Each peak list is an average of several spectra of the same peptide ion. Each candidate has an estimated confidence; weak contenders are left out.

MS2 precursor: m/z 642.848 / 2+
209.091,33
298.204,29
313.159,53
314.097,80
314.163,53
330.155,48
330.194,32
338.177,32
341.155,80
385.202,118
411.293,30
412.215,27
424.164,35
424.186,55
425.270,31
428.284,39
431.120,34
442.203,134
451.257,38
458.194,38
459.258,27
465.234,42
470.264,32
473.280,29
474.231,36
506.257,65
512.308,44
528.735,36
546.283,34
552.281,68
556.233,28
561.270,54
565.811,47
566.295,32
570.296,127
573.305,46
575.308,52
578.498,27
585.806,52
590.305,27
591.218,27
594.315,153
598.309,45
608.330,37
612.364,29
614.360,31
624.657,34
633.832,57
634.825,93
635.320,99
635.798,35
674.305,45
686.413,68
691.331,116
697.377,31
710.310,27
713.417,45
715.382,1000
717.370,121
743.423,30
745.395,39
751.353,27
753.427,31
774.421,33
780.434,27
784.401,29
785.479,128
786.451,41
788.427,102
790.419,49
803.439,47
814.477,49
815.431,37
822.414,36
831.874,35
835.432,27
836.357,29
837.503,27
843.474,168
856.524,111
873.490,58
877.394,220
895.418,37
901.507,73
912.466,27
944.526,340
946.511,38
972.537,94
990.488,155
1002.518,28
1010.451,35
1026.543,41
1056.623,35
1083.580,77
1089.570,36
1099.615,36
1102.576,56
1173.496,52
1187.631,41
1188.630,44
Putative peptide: PGWTKPIC[Carbamidomethyl]IGR, 0.99
Mods: carbamidomethylation on C8; Calculated mass: 1283.6809 Da; Cleavages seen: 6 of 10; Order taken from the database: P6-I7, C8-R11
Peak annotations: a3 313.159, b3 341.155, b4-H2O 424.186, b4 442.203, b5-H2O 552.281, y9^2 565.811, b5 570.296, y10-NH3^2 585.806, y10^2 594.315, precursor-H2O^2 633.832, y6 715.382, b7 780.434, y7 843.474, y8 944.526, y10 1187.631, y10+i 1188.630

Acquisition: The sample was prepared from Zea mays. Tandem mass spectra were obtained by CID.